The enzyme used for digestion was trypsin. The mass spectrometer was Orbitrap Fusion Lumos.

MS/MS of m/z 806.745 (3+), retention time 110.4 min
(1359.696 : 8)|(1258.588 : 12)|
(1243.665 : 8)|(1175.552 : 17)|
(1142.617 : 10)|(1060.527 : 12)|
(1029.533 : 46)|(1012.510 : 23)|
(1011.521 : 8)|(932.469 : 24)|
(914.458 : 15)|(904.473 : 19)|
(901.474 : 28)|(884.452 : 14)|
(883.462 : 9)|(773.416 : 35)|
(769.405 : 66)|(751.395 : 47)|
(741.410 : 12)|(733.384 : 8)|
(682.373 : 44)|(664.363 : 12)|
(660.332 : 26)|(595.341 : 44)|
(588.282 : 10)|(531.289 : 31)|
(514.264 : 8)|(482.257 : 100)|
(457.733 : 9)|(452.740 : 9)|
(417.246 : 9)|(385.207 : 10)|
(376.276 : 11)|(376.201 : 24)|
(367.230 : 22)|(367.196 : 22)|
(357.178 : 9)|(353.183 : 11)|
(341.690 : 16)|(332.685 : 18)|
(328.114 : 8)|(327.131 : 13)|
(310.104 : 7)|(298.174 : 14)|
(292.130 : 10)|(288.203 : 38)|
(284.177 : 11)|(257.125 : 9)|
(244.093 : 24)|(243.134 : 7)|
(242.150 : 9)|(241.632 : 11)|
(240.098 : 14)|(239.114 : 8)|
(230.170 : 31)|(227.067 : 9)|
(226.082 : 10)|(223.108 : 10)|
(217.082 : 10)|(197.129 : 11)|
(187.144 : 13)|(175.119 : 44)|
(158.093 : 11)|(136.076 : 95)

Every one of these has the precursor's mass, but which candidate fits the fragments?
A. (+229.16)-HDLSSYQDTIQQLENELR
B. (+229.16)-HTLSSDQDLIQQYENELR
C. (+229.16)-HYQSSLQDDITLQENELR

Choose A, (+229.16)-HDLSSYQDTIQQLENELR. How many b and y ions does each candidate match? 23 for A, 6 for B and 7 for C.

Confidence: almost certain, 99%
Labelled peaks: Y immonium at 136.076 | y1-NH3 at 158.093 | y1 at 175.119 | int DT at 217.082 | cleaved tag at 230.170 | b2^2 at 241.632 | int IQ at 242.150 | int LE at 243.134 | int QD at 244.093 | int QQ at 257.125 | y2 at 288.203 | int YQ at 292.130 | b3^2 at 298.174 | b4-H2O^2 at 332.685 | b4^2 at 341.690 | int LEN at 357.178 | b1 at 367.230 | b5-H2O^2 at 376.201 | b5^2 at 385.207 | y3 at 417.246 | b6-H2O^2 at 457.733 | b2 at 482.257 | y4-NH3 at 514.264 | y4 at 531.289 | b8^2 at 588.282 | b3 at 595.341 | y5 at 660.332 | b4-H2O at 664.363 | b4 at 682.373 | a5 at 741.410 | b5-H2O at 751.395 | b5 at 769.405 | y6 at 773.416 | y7-H2O at 883.462 | y7-NH3 at 884.452 | y7 at 901.474 | a6 at 904.473 | b6-H2O at 914.458 | b6 at 932.469 | y8-H2O at 1011.521 | y8-NH3 at 1012.510 | y8 at 1029.533 | b7 at 1060.527 | y9 at 1142.617 | b8 at 1175.552 | y10 at 1243.665 | b9-H2O at 1258.588